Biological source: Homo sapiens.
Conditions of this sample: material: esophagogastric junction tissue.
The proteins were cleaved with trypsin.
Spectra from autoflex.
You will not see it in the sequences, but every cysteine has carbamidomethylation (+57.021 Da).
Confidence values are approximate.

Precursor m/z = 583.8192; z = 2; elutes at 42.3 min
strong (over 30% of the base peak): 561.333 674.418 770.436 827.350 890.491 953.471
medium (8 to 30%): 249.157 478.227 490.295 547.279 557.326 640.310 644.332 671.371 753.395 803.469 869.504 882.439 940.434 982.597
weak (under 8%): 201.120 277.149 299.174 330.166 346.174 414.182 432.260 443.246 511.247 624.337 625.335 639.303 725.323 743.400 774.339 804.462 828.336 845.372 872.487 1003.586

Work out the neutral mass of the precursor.
M = (m/z − 1.00728) × 2 = 1165.624 Da.

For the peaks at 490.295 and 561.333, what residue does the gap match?
They sit 71.038 apart, and that matches alanine (A) (residue mass 71.037).

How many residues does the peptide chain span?
Peptide length = 10 residues.

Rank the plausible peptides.
YISELAITTR, probability 99%

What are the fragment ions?
249.157 a2, 330.166 int ISE, 346.174 b3-H2O, 443.246 int ISEL, 490.295 y4, 561.333 y5, 674.418 y6, 803.469 y7, 872.487 y8-H2O, 890.491 y8, 1003.586 y9

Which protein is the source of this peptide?
Ubiquitin carboxyl-terminal hydrolase 9X (USP9X, Q93008), residues 1968 to 1977.

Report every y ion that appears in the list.
y4, y5, y6, y7, y8 and y9.

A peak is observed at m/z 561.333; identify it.
The peak at m/z 561.333 comes from y5, that is, the last 5 residues (AITTR), charge 1+.